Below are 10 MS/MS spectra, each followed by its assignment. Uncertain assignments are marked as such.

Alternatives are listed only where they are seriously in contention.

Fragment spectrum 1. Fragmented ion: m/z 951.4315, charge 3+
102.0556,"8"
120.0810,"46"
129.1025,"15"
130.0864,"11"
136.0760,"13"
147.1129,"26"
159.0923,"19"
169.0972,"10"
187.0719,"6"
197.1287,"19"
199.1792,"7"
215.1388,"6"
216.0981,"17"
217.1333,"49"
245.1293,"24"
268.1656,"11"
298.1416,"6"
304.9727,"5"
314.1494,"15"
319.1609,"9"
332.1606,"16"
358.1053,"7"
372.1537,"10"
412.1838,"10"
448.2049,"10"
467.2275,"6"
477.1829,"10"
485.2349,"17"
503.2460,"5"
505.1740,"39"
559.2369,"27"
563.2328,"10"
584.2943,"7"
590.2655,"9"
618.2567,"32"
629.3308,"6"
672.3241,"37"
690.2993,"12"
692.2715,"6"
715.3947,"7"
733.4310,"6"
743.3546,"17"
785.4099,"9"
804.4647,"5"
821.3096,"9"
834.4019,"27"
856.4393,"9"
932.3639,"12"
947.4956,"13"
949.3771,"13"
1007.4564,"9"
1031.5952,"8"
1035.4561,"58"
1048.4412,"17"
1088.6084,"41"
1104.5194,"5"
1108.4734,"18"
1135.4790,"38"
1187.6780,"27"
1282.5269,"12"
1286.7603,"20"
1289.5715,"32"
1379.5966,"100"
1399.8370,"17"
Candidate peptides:
  [-17.0265]-QMDFILKEDGELAPFSVQEEDEGDK - 99%
Fragment matches: Imm-E = 102.0556; Imm-F = 120.0810; y1-H2O = 129.1025; y1-NH3 = 130.0864; y1 = 147.1129; internal-AP = 169.0972; internal-GE = 187.0719; internal-PF-CO = 217.1333; internal-PF = 245.1293; internal-PFS-H2O = 314.1494; y3 = 319.1609; internal-PFS = 332.1606; b3 = 358.1053; y4 = 448.2049; a4 = 477.1829; b4 = 505.1740; y10-H2O++ = 559.2369; y5 = 563.2328; a5 = 590.2655; b5 = 618.2567; y12++ = 690.2993; y6 = 692.2715; y7 = 821.3096; y8 = 949.3771; y9 = 1048.4412; y10 = 1135.4790; y11 = 1282.5269; b11 = 1289.5715; y12 = 1379.5966

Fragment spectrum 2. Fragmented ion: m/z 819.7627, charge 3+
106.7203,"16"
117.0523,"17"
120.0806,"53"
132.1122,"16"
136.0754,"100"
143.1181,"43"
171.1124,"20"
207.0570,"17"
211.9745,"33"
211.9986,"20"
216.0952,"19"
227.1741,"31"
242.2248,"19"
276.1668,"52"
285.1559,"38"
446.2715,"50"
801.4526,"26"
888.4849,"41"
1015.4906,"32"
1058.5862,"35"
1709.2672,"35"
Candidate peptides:
  AVNFGIVYGISDYGLSQNLGITR - 90%
Fragment matches: Imm-F = 120.0806; Imm-Y = 136.0754; a2 = 143.1181; b2 = 171.1124; internal-SQ = 216.0952; y2 = 276.1668; b3 = 285.1559; y4 = 446.2715; y7 = 801.4526; y8 = 888.4849; y10 = 1058.5862

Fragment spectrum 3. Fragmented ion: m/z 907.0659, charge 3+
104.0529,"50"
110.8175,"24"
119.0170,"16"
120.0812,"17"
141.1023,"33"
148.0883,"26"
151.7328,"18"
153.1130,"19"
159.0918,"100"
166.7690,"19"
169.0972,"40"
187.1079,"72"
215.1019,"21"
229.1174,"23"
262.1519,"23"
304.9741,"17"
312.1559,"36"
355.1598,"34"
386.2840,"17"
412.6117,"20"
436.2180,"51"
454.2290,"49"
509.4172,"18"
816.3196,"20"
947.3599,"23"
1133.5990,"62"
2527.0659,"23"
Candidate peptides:
  DVPAPDVFTNSQIMAWMM[+15.9949]DEYSR - 60%
  other - 40%
Fragment matches: Imm-M = 104.0529; Imm-F = 120.0812; internal-PA-CO = 141.1023; Imm-W = 159.0918; internal-PA = 169.0972; a2 = 187.1079; b2 = 215.1019; y2 = 262.1519; b3 = 312.1559; y6 = 816.3196; y7 = 947.3599; b22-H2O = 2527.0659

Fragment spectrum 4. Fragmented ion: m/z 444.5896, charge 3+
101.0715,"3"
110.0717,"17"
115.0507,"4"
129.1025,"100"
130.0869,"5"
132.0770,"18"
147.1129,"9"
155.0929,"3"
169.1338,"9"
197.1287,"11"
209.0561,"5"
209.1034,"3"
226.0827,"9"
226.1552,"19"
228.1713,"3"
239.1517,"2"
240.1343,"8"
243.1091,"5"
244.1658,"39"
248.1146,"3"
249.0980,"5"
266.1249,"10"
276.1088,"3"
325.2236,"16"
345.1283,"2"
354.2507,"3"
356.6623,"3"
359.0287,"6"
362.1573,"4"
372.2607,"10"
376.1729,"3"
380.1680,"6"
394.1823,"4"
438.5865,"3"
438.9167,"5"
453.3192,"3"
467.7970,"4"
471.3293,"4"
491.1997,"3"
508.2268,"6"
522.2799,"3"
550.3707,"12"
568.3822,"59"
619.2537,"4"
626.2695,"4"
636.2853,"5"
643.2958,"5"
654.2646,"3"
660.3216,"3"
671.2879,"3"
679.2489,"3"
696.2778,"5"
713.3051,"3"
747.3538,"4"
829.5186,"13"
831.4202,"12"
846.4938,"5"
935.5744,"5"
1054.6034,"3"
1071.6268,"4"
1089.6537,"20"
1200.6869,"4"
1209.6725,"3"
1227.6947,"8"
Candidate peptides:
  NQHQQKPVKPK - 99%
Fragment matches: Imm-Q = 101.0715; Imm-H = 110.0717; y1-H2O = 129.1025; y1-NH3 = 130.0869; y1 = 147.1129; b2-NH3 = 226.0827; y2-H2O = 226.1552; b2 = 243.1091; y2 = 244.1658; internal-KPV = 325.2236; y3-H2O = 354.2507; b3-H2O = 362.1573; y3 = 372.2607; b3 = 380.1680; internal-QHQ = 394.1823; precursor-H2O+++ = 438.5865; precursor-NH3+++ = 438.9167; y4-H2O = 453.3192; y4 = 471.3293; b4-NH3 = 491.1997; b4 = 508.2268; internal-HQQK = 522.2799; y5 = 568.3822; b5-NH3 = 619.2537; b5 = 636.2853; b6-NH3 = 747.3538; y8-NH3 = 935.5744; y9 = 1089.6537; y10-NH3 = 1200.6869

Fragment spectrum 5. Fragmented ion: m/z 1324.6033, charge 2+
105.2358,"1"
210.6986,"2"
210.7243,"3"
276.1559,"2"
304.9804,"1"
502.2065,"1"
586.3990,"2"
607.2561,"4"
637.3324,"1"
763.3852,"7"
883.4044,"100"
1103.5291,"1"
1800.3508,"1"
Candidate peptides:
  NSLQNNDPSPATAEEGGYVHYQEK - 40%
  other - 60%
Fragment matches: y2 = 276.1559; b8 = 883.4044

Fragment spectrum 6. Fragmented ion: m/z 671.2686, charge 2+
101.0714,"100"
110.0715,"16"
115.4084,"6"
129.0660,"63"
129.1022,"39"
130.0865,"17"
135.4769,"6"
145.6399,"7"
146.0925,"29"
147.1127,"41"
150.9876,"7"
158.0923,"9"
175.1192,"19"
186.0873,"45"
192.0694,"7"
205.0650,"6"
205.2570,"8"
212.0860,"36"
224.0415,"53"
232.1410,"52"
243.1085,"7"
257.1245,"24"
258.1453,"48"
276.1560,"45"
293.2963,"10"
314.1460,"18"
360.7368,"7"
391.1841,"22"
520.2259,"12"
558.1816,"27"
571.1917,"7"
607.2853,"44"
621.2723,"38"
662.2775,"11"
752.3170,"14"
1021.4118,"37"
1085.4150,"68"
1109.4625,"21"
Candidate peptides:
  AGQGM[+15.9949]EMTEDEK - 95%
Fragment matches: a2 = 101.0714; b2 = 129.0660; y1-H2O = 129.1022; y1-NH3 = 130.0865; y1 = 147.1127; internal-GQ-CO = 158.0923; internal-GQ = 186.0873; internal-GM[+15.9949] = 205.0650; internal-GQG = 243.1085; b3 = 257.1245; y2-H2O = 258.1453; y2 = 276.1560; b4 = 314.1460; y3 = 391.1841; y4 = 520.2259; y5 = 621.2723; y6 = 752.3170; y9-CH4SO = 1021.4118; y9 = 1085.4150

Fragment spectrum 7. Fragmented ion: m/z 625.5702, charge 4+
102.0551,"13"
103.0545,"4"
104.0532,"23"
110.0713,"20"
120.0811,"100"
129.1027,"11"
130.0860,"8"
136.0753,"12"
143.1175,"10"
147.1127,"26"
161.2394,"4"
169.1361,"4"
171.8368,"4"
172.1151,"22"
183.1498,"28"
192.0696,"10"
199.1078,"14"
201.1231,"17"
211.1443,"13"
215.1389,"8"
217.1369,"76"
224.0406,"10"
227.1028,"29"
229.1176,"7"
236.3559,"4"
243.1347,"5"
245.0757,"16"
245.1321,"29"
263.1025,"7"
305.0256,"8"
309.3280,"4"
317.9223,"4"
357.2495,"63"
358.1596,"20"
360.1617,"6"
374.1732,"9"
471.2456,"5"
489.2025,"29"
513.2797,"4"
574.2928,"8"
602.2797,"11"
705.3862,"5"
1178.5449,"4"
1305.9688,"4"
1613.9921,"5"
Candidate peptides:
  MLEDLPEFDALLERGEFHPIK - 90%
Fragment matches: Imm-E = 102.0551; Imm-M = 104.0532; Imm-H = 110.0713; Imm-F = 120.0811; y1-H2O = 129.1027; y1-NH3 = 130.0860; y1 = 147.1127; internal-LP-CO = 183.1498; internal-PE-CO = 199.1078; internal-DL-CO = 201.1231; internal-LP = 211.1443; internal-LE-CO = 215.1389; a2 = 217.1369; internal-PE = 227.1028; internal-DL = 229.1176; internal-LE = 243.1347; internal-ED = 245.0757; b2 = 245.1321; internal-FD = 263.1025; y3 = 357.2495; internal-LED = 358.1596; b3 = 374.1732; internal-LEDL = 471.2456; b4 = 489.2025; a5 = 574.2928; b5 = 602.2797

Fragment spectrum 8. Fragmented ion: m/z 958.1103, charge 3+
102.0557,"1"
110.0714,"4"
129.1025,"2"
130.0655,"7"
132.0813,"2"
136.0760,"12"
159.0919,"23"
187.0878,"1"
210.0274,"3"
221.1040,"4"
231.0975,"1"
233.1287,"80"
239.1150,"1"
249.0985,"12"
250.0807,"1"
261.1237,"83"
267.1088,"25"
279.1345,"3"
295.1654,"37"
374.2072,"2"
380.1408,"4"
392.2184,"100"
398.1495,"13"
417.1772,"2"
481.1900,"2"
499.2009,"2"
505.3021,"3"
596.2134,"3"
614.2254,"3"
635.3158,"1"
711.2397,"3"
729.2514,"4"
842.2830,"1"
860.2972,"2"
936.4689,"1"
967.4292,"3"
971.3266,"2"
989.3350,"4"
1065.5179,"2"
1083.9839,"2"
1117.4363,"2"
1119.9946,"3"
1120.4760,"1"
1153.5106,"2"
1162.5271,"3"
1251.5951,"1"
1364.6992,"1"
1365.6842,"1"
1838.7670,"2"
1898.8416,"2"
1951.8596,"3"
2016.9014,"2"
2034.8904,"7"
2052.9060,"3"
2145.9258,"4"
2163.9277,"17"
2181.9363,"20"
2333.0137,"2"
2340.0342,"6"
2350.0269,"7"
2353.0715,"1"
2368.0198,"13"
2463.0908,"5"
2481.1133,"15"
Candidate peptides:
  EHMTDDMEKPTHAIDSLTEWIPYI - 99%
Fragment matches: a1 = 102.0557; Imm-H = 110.0714; Imm-Y = 136.0760; Imm-W = 159.0919; internal-TE = 231.0975; internal-PY-CO = 233.1287; a2 = 239.1150; b2-H2O = 249.0985; internal-PY = 261.1237; b2 = 267.1088; y2 = 295.1654; y3-H2O = 374.2072; b3-H2O = 380.1408; y3 = 392.2184; b3 = 398.1495; internal-TEW = 417.1772; b4-H2O = 481.1900; b4 = 499.2009; y4 = 505.3021; b5-H2O = 596.2134; b5 = 614.2254; internal-PTHAID = 635.3158; b6-H2O = 711.2397; b6 = 729.2514; b7-H2O = 842.2830; b7 = 860.2972; b17-H2O++ = 967.4292; b8-H2O = 971.3266; b8 = 989.3350; b9 = 1117.4363; b16 = 1838.7670; b17 = 1951.8596; b18-H2O = 2034.8904; b18 = 2052.9060; b19-H2O = 2163.9277; b19 = 2181.9363; a20 = 2340.0342; b20-H2O = 2350.0269; b20 = 2368.0198; b21-H2O = 2463.0908; b21 = 2481.1133

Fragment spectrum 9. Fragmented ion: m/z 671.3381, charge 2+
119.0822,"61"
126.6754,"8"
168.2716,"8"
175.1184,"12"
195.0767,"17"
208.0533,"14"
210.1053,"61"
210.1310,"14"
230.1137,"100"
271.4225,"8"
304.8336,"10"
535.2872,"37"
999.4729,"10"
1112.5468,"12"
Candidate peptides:
  TQIATEYPYQK - 90%
Fragment matches: b2 = 230.1137; y4 = 535.2872; y8 = 999.4729; y9 = 1112.5468

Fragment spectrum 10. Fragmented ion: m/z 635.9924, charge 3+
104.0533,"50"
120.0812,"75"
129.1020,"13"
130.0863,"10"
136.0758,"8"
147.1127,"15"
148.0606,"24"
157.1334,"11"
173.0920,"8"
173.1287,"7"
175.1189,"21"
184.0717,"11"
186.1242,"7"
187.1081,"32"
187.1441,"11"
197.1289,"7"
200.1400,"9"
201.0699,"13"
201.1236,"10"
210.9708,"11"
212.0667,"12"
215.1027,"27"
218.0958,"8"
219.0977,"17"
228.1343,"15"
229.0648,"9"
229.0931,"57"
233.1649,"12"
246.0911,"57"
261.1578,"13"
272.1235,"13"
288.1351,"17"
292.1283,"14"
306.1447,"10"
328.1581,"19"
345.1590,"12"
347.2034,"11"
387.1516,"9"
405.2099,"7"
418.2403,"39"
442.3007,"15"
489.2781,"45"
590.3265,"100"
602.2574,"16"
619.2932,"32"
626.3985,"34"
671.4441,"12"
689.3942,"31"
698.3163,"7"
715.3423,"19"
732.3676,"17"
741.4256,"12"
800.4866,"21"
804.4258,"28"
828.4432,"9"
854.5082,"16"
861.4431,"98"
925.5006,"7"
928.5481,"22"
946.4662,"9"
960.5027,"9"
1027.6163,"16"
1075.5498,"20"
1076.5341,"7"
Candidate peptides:
  NNVSGFLVDVGDVTAATAR - 99%
Fragment matches: Imm-F = 120.0812; internal-TA = 173.0920; internal-VT-CO = 173.1287; y1 = 175.1189; internal-VS = 187.1081; internal-VT = 201.1236; b2-NH3 = 212.0667; internal-VD = 215.1027; b2 = 229.0931; internal-FL-CO = 233.1649; internal-FL = 261.1578; internal-DVG = 272.1235; internal-SGF = 292.1283; b3 = 328.1581; y3 = 347.2034; internal-DVGD = 387.1516; y4 = 418.2403; y5 = 489.2781; y6 = 590.3265; b6-NH3 = 602.2574; y7 = 689.3942; b7-NH3 = 715.3423; b7 = 732.3676; y8 = 804.4258; y9 = 861.4431; b9 = 946.4662; y10 = 960.5027

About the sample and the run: The biological source of the sample is Bacillus subtilis subsp. subtilis str. 168. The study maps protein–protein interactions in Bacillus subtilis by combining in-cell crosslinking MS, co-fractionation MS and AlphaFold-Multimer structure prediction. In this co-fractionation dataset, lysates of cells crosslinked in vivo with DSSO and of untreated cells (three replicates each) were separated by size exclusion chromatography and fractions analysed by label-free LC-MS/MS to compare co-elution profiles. Proteins were proteolysed with trypsin. Instrument for these spectra: Q Exactive.